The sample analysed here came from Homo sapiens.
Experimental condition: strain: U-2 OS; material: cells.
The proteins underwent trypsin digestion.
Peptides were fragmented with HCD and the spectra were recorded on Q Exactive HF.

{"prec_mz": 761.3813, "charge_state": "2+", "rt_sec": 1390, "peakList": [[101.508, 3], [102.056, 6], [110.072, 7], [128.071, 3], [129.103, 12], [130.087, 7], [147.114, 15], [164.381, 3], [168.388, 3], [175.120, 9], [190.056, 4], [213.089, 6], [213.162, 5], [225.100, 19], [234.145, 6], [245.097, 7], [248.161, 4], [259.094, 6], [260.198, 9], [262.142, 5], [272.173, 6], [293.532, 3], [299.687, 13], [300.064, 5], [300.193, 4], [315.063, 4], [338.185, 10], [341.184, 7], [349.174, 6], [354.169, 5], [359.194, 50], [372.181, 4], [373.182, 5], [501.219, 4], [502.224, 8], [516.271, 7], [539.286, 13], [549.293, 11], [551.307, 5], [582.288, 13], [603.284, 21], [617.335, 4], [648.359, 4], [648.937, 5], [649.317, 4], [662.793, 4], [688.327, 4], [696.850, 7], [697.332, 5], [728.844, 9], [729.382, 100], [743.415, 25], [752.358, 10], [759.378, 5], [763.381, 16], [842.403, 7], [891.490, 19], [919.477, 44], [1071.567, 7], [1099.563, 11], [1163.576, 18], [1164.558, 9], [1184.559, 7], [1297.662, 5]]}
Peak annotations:
mz,ion
110.07,imm. H
129.10,y1-H2O
130.09,y1-NH3
147.11,y1
213.09,internal PD
225.10,b2
245.10,internal PM(ox)
262.14,y2
338.19,b3
341.18,y3-H2O
359.19,y3
539.29,y5-CH4SO
551.31,b5
582.29,b11^2
603.28,y5
648.36,b6
688.33,b13^2
729.38,p-CH4SO^2
759.38,y7
763.38,b7
891.49,a9
919.48,b9
1099.56,b11-CH4SO
1163.58,b11
1297.66,y12
Leading candidate: SHLGRPDGVPM(ox)PDK (probable)
Elemental formula: C64H104N20O21S
Calculated monoisotopic mass: 1520.7406 Da
Explained intensity: 63%
Bond coverage: 9 of 13
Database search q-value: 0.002
Observed mass: 1520.748 Da
Residues whose order the peaks leave open: S1-H2, G4-R5, G8-V9, P10-M11